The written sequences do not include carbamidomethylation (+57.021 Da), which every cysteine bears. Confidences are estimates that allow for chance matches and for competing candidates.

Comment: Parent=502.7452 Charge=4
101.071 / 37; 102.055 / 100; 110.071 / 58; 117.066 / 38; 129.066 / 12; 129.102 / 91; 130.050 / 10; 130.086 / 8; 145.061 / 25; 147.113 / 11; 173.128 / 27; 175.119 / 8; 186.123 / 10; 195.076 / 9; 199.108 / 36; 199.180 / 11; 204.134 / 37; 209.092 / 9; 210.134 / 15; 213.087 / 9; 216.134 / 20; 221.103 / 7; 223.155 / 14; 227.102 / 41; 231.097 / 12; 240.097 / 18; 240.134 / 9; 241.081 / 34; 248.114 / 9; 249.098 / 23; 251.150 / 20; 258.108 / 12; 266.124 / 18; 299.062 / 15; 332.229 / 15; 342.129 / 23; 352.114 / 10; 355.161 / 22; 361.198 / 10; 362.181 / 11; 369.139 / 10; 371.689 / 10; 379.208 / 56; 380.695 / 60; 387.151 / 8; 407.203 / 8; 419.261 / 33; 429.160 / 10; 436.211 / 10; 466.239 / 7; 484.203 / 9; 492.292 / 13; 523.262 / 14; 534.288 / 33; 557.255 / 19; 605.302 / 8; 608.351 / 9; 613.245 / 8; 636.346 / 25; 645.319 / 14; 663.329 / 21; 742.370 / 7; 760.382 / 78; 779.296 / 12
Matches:
* GSIQHLPEQEEPEDSKGK - 99%
PTMs: none
Molecular formula: C84H134N24O33
Matched intensity: 69%
Backbone bonds with an ion: 10 of 17
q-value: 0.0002
Species: Rattus norvegicus
Neutral mass: 2006.952 Da
Peak labels:
101.071 / 37 immonium Q; 102.055 / 100 immonium E; 110.071 / 58 immonium H; 117.066 / 38 a2+; 129.066 / 12 unknown; 129.102 / 91 y1-H2O+; 130.050 / 10 unknown; 130.086 / 8 y1-NH3+; 145.061 / 25 b2+; 147.113 / 11 y1+; 173.128 / 27 unknown; 175.119 / 8 unknown; 186.123 / 10 y2-H2O+; 195.076 / 9 unknown; 199.108 / 36 unknown; 199.180 / 11 unknown; 204.134 / 37 y2+; 209.092 / 9 unknown; 210.134 / 15 y4++; 213.087 / 9 unknown; 216.134 / 20 unknown; 221.103 / 7 unknown; 223.155 / 14 unknown; 227.102 / 41 unknown; 231.097 / 12 unknown; 240.097 / 18 unknown; 240.134 / 9 b3-H2O+; 241.081 / 34 unknown; 248.114 / 9 unknown; 249.098 / 23 unknown; 251.150 / 20 unknown; 258.108 / 12 unknown; 266.124 / 18 unknown; 299.062 / 15 unknown; 332.229 / 15 y3+; 342.129 / 23 PED internal; 352.114 / 10 unknown; 355.161 / 22 PEQ internal; 361.198 / 10 unknown; 362.181 / 11 unknown; 369.139 / 10 EQE-H2O internal; 371.689 / 10 y7-H2O++; 379.208 / 56 IQH internal; 380.695 / 60 y7++; 387.151 / 8 EQE internal; 407.203 / 8 unknown; 419.261 / 33 y4+; 429.160 / 10 PEDS internal; 436.211 / 10 y8-H2O++; 466.239 / 7 SIQH internal; 484.203 / 9 PEQE internal; 492.292 / 13 IQHL internal; 523.262 / 14 b5+; 534.288 / 33 y5+; 557.255 / 19 PEDSK internal; 605.302 / 8 unknown; 608.351 / 9 a6+; 613.245 / 8 PEQEE internal; 636.346 / 25 b6+; 645.319 / 14 y6-H2O+; 663.329 / 21 y6+; 742.370 / 7 y7-H2O+; 760.382 / 78 y7+; 779.296 / 12 unknown

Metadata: Organism: Rattus norvegicus. Protease used: trypsin.